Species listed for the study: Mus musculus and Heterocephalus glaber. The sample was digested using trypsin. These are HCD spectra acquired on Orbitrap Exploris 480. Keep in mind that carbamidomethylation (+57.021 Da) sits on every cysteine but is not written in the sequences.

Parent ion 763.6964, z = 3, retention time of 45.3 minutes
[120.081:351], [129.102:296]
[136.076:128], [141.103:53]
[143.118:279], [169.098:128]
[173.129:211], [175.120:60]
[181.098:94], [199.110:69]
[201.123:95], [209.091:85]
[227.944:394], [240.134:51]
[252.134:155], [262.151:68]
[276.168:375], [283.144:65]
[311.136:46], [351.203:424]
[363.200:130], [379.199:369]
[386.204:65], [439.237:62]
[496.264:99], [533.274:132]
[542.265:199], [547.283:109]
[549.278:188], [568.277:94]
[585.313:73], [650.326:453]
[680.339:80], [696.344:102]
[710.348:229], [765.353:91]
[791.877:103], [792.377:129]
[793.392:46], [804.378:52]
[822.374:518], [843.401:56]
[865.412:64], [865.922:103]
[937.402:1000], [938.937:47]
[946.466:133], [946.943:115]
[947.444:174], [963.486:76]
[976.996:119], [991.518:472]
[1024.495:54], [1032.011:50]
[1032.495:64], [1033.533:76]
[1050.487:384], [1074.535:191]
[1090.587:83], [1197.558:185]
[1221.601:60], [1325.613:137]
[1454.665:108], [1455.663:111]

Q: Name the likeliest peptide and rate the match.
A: EPAVYFKEQFLDGDTWTSR (confidence 90%)

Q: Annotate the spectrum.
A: 175.12 (y1), 262.15 (y2), 363.20 (y3), 549.28 (y4), 650.33 (y5), 765.35 (y6), 822.37 (y7), 937.40 (y8), 1050.49 (y9), 1197.56 (y10), 1325.61 (y11), 1454.67 (y12), 791.88 (y13++), 865.41 (y14++), 946.94 (y15++), 209.09 (b2-H2O), 379.20 (b4-H2O), 542.27 (b5-H2O), 946.47 (b8-H2O), 947.44 (b8-NH3), 1074.54 (b9-H2O), 1221.60 (b10-H2O), 199.11 (a2), 141.10 (internal PA-CO), 169.10 (internal PA), 386.20 (internal KEQ), 439.24 (internal YFK), 533.27 (internal FKEQ), 568.28 (internal YFKE), 120.08 (imm F), 136.08 (imm Y), 792.38 (y13++ iso1), 1455.66 (y12 iso1)

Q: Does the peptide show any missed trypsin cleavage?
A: It contains 1, located after K7.